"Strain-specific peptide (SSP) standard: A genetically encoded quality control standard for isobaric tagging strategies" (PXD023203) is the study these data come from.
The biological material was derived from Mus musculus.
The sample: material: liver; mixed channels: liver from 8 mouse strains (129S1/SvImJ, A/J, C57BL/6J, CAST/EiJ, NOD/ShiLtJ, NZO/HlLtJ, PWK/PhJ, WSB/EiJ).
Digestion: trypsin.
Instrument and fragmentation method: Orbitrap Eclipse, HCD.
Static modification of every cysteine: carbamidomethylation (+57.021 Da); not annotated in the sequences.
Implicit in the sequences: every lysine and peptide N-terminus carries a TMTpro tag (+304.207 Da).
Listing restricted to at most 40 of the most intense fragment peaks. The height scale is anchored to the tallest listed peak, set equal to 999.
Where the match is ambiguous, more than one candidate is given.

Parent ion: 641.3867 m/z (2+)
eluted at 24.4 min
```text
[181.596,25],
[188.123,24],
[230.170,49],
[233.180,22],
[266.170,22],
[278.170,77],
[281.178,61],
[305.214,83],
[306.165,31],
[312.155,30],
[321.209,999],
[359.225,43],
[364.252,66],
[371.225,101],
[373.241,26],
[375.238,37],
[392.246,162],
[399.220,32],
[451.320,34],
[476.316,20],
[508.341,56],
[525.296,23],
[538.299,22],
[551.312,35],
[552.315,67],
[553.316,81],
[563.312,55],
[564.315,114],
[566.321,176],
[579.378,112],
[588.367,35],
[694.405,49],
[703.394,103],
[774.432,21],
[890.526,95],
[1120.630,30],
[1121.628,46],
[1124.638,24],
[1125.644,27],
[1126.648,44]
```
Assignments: 451.320 = y1; 508.341 = y2; 579.378 = y3; 694.405 = y4; 890.526 = y6; 392.246 = b1; 588.367 = b3; 703.394 = b4; 774.432 = b5; 364.252 = a1; 312.155 = internal PVD; 305.214 = intact tag
First choice: SPVDAGK
Probability correct: 99%
Modifications: only the fixed ones; Molecular formula: C44[13C]14H98N10[15N]4O17; Theoretical neutral mass: 1280.7585 Da; Precursor error: +0.2 ppm; Cleavages seen: 5 of 6; Protein match: Carboxymethylenebutenolidase homolog (Cmbl, Q8R1G2); Measured neutral mass: 1280.759 Da; Stretches of unproven order: P2-V3